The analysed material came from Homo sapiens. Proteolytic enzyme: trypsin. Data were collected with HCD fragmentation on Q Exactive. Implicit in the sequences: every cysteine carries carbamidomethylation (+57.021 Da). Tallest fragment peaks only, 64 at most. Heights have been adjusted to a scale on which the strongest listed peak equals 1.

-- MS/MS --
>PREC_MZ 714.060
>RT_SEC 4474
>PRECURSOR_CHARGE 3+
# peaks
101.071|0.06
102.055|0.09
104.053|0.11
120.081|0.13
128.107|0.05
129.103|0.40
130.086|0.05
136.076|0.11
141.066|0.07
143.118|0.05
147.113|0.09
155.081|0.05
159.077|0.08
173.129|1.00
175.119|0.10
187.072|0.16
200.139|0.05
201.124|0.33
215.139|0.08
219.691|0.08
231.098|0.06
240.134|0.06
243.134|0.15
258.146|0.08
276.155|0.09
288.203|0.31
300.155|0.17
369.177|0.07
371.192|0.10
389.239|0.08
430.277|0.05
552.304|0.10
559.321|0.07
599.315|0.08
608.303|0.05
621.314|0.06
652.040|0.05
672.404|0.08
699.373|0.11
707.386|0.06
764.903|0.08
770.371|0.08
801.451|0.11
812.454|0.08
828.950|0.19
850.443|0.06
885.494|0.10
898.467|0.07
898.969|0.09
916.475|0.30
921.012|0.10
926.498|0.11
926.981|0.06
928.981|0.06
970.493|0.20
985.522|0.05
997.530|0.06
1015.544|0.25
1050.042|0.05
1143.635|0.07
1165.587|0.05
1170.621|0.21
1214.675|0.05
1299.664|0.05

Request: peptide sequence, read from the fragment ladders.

The 3+ precursor at m/z 714.060 corresponds to a neutral mass of 2139.158 Da.

y ions: C-terminus first, starting mass water plus a proton (19.018):
y1 175.119: +156.101 = R
y2 288.203: +113.084 = L/I
y4 430.277: +142.074 = tentatively A + A
y5 559.321: +129.044 = E
y6 672.404: +113.083 = L/I
y7 801.451: +129.047 = E
y8 916.475: +115.024 = D
y9 1015.544: +99.069 = V
y10 1143.635: +128.091 = K
y11 1214.675: +71.040 = A
Gap between the last y ion and the whole peptide (MH+): 925.49 = a gap, left open

Beginning at a proton (1.007), read the b ions from the N-terminus:
b? 187.072: +186.065 = a gap (could be W, or A + D, or E + G, in either order)
b? 300.155: +113.083 = L/I
b? 371.192: +71.037 = A
b? 926.498: +555.306 = a gap, left open
b? 997.530: +71.032 = A

Reading, N- to C-terminus: {186.065}LA{555.306}AKVDELE{142.074}LR (unresolved stretches are given as masses). I and L are not distinguished.

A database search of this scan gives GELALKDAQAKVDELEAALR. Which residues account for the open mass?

- GE: calculated 186.064, observed 186.065
- LKDAQ: calculated 555.302, observed 555.306
- AA: calculated 142.074, observed 142.074
Total: 2139.154 Da calculated, 2139.158 Da from the precursor.

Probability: 0.99
Fragment ions: {"175.119": "y1 +R", "288.203": "y2 +L", "430.277": "y4 +AA", "559.321": "y5 +E", "672.404": "y6 +L", "801.451": "y7 +E", "916.475": "y8 +D", "1015.544": "y9 +V", "1143.635": "y10 +K", "1214.675": "y11 +A", "707.386": "y13^2 +AQ", "764.903": "y14^2 +D", "828.950": "y15^2 +K", "885.494": "y16^2 +L", "921.012": "y17^2 +A", "652.040": "y18^3 +L", "187.072": "b2 +GE", "300.155": "b3 +L", "371.192": "b4 +A", "926.498": "b9", "997.530": "b10 +A", "926.981": "b18^2", "898.467": "y8-H2O", "159.077": "a2", "101.071": "immonium Q", "102.055": "immonium E"}